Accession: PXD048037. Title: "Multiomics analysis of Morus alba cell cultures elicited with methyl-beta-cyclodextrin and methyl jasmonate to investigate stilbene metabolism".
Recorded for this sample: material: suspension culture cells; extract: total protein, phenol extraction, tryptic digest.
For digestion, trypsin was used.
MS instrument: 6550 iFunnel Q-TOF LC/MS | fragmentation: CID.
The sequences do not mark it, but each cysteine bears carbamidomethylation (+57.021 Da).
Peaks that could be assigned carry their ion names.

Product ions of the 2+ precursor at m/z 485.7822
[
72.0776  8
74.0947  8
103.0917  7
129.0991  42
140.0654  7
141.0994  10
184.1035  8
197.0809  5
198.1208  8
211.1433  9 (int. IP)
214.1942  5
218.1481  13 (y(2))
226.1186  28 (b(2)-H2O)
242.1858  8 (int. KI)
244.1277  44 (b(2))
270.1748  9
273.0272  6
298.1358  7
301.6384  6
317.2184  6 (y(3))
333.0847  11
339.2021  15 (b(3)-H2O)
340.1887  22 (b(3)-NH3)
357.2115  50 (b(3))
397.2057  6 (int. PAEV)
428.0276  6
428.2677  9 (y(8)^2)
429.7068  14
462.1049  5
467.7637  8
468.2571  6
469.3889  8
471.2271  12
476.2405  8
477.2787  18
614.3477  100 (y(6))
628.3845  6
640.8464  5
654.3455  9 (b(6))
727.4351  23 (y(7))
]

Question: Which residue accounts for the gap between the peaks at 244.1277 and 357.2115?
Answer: The distance between the peaks is 113.0838, which fits the residue mass of leucine or isoleucine (L/I), 113.0841.

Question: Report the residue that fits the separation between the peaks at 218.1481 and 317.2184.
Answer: Observed difference: 99.0703. Matching residue: valine (V). Residue mass: 99.0684.

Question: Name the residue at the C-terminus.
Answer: K, that is, lysine.

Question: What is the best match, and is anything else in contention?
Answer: DKIPAEVAK
Posterior probability: 99%

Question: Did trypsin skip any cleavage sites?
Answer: It contains 1, located after K2.

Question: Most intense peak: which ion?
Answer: The ion y(6) gives the peak at m/z 614.3477; it corresponds to the last 6 residues (PAEVAK), charge 1+.

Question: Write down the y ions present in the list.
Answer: y2, y3, y6, y7 and y8.

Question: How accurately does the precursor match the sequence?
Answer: Calc. m/z 485.7820, error +0.4 ppm.